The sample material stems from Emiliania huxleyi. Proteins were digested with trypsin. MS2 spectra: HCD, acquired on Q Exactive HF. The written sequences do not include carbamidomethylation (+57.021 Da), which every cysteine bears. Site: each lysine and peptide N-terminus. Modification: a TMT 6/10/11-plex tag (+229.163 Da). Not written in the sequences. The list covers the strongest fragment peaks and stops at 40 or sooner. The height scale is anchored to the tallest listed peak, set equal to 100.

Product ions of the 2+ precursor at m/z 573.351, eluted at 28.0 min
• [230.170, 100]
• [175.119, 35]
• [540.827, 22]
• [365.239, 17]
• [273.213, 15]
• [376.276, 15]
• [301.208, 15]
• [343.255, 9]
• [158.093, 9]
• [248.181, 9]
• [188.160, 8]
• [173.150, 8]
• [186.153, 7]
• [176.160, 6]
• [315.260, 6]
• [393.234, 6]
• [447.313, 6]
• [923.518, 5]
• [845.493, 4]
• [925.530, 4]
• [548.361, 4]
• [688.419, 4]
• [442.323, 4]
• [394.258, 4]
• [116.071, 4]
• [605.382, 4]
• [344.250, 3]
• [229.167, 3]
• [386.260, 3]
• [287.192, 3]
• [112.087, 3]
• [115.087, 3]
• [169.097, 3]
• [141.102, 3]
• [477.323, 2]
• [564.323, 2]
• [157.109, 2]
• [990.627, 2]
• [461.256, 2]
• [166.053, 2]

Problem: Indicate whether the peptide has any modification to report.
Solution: The answer is no.

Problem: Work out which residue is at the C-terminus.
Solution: K, lysine.

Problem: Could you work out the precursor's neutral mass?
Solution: (m/z − 1.00728) × 2 = 1144.687 Da.

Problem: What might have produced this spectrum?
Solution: APAEATK
Est. probability: 95%
Other possibilities: none in contention

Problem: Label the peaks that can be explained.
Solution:
whole tag	230.170
a1	273.213
b1	301.208
y1	376.276
y2	477.323
y3	548.361
y6	845.493

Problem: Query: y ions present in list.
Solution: y1, y2, y3 and y6.